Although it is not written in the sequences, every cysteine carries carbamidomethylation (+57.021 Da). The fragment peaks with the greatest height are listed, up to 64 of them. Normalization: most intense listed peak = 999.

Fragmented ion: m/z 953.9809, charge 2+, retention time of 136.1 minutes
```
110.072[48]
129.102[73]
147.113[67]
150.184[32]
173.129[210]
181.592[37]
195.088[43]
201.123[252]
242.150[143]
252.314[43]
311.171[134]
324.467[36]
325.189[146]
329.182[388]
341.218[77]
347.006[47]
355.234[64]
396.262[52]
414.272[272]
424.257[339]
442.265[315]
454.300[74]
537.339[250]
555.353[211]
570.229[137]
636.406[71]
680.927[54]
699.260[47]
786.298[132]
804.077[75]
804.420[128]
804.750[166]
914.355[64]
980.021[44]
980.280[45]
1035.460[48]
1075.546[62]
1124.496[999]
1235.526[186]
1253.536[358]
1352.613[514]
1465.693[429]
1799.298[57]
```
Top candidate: TVAGIIVEPIQSEGGDNHA
How sure: 0.99
Next best: none found
Mods: none | Molecular formula: C81H131N23O30 | Calculated monoisotopic mass: 1905.9432 Da | Error: +2.1 ppm | Bond coverage: 10 of 18 | Source protein: 4-aminobutyrate aminotransferase, mitochondrial (ABAT, P80404) | Protein positions: 286-304 | Residues whose order the peaks leave open: T1-V2, A3-G4, P9-I10, G14-A19
Matched peaks:
570.229 → y6
699.260 → y7
786.298 → y8
914.355 → y9
1124.496 → y11
1253.536 → y12
1352.613 → y13
1465.693 → y14
201.123 → b2
329.182 → b4
442.265 → b5
555.353 → b6
1235.526 → y12-H2O
311.171 → b4-H2O
424.257 → b5-H2O
537.339 → b6-H2O
636.406 → b7-H2O
173.129 → a2
414.272 → a5
242.150 → int. IQ
341.218 → int. VAGI
355.234 → int. AGII
110.072 → immonium H

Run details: The sample was taken from Homo sapiens. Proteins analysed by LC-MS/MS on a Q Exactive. Sample details: method: Q Exactive, LC-MS/MS. The peptide ions were fragmented by HCD.